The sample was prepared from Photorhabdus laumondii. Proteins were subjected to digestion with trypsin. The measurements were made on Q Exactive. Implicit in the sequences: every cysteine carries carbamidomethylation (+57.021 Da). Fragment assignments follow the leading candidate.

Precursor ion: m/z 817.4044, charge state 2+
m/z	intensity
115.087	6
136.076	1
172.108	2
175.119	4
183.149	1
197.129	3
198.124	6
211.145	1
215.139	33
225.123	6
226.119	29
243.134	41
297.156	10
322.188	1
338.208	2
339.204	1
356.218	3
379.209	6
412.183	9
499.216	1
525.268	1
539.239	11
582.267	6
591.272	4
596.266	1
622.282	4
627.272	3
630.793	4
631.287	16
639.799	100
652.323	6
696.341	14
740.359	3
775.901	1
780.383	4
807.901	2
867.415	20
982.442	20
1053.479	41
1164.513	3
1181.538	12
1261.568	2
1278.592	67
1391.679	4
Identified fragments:
- y1 +R, 175.119
- y2 +F, 322.188
- y3 +G, 379.209
- y4 +C, 539.239
- y5 +I, 652.323
- y6 +Q, 780.383
- y7 +S, 867.415
- y8 +D, 982.442
- y9 +A, 1053.479
- y10 +Q, 1181.538
- y10 2+, 591.272
- y11 +P, 1278.592
- y11 2+, 639.799
- y12 +L, 1391.679
- y12 2+, 696.341
- b2 +EI, 243.134
- b3 +L, 356.218
- y10-NH3, 1164.513
- y10-H2O 2+, 582.267
- y11-NH3, 1261.568
- y11-H2O 2+, 630.793
- y11-NH3 2+, 631.287
- b2-H2O, 225.123
- b3-H2O, 338.208
- a2, 215.139
- internal LP-CO, 183.149
- internal PQ-CO, 198.124
- internal LP, 211.145
- internal PQ, 226.119
- internal PQA, 297.156
- internal LPQ, 339.204
- internal PQAD, 412.183
- internal PQADS, 499.216
- internal PQADSQ, 627.272
Leading candidate: EILPQADSQICGFR (99%)
Intensity explained: 96%
Measured neutral mass: 1632.794 Da
Order not fixed by the main ion series: E1-I2